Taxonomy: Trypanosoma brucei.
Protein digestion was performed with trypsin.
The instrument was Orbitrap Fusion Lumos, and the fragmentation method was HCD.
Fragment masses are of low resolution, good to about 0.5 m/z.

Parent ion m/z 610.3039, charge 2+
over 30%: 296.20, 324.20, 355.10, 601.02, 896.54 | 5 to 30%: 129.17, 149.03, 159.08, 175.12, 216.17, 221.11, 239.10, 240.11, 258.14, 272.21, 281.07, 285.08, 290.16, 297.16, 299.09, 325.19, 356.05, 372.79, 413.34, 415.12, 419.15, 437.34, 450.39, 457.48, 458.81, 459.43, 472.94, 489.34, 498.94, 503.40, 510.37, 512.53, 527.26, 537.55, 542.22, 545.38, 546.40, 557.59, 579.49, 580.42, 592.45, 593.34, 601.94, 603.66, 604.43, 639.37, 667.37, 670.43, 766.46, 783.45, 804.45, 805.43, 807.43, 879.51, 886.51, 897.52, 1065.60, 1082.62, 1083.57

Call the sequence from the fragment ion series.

Taking the precursor at m/z 610.3039 with its charge of 2+, we get a neutral mass of 1218.593 Da.

y series, C-terminal end first, starting from the mass of water plus a proton (19.018):
y ion 413.34: +394.32 = an unresolved gap
y ion 527.26: +113.92 = N
y ion 783.45: +256.19 = tentatively K/Q + K/Q
y ion 896.54: +113.09 = L/I
y ion 1082.62: +186.08 = W
Between the last y ion and the whole peptide (MH+): 136.98 = H

b series, read from the N-terminus, beginning at a proton (1.007):
b2 324.20: +323.19 = a gap that may be C(+57.02) + Y, or H + W (this step gives no order)
b3 437.34: +113.14 = L/I
b ion 807.43: +370.09 = an unresolved gap
Beyond the last b ion, up to the whole peptide (MH+, less water): 394.16 = an unresolved gap

Reading, N- to C-terminus: HWL[256.19]N[394.32] (unresolved stretches are given as masses). Mass does not tell L from I, so L stands for either.

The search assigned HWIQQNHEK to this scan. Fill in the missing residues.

QQ weighs 256.117, for the gap of 256.19.
HEK weighs 394.196, for the gap of 394.32.
Whole peptide: calculated 1218.589 Da, measured 1218.593.

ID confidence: firm, 99%
Ions assigned: 413.34 is y3, 527.26 is y4, 783.45 is y6, 896.54 is y7, 1082.62 is y8, 324.20 is b2, 437.34 is b3, 807.43 is b6, 129.17 is y1-H2O, 258.14 is y2-H2O, 766.46 is y6-NH3, 879.51 is y7-NH3, 1065.60 is y8-NH3, 419.15 is b3-H2O, 296.20 is a2, 601.02 is precursor-H2O(2+), 159.08 is imm. W, 897.52 is y7 isotope, 1083.57 is y8 isotope